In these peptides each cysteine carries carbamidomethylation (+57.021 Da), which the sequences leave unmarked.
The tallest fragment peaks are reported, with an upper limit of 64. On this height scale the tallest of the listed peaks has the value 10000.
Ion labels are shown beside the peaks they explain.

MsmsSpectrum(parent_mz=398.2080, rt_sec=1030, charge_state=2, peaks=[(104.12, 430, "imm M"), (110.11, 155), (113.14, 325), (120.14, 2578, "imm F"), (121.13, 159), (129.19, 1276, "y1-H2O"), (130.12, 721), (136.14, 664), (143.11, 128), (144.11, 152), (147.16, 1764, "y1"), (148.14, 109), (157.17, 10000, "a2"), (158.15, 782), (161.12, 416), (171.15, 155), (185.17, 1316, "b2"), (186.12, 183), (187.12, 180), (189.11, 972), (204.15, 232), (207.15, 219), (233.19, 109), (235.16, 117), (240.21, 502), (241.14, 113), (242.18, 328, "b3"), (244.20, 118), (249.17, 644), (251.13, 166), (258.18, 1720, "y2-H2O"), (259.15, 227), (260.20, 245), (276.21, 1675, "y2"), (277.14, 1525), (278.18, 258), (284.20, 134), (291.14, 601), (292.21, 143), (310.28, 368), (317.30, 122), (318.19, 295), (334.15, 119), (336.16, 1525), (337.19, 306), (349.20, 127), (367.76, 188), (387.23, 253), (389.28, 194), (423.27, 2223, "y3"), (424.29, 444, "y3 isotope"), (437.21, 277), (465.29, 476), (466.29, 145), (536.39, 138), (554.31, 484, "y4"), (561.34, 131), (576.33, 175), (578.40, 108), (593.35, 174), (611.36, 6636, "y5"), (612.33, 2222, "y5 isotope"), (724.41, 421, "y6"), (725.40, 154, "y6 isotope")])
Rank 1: AIGMFEK
Confidence in the match: 0.99
Modifications: none | Calculated monoisotopic mass: 794.3997 Da | Precursor mass error: +2.2 ppm | Matched intensity: 68% | Cleavages seen: 6 of 6 | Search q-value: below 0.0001 | From protein: Iron-sulfur cluster carrier protein (Nmar_1234, A9A1F1) | Residues: 250-256 | Taxon: Nitrosopumilus maritimus | Residues whose order the peaks leave open: none

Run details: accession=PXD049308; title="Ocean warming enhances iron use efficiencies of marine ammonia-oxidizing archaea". Origin (species): Nitrosopumilus maritimus SCM1. Sample conditions: strain: SCM1; material: whole cells; medium: trace metal clean medium with 1 mM ammonia. Protease for the digest: trypsin. The data come from Orbitrap Fusion. Fragment tolerance: 0.5 m/z.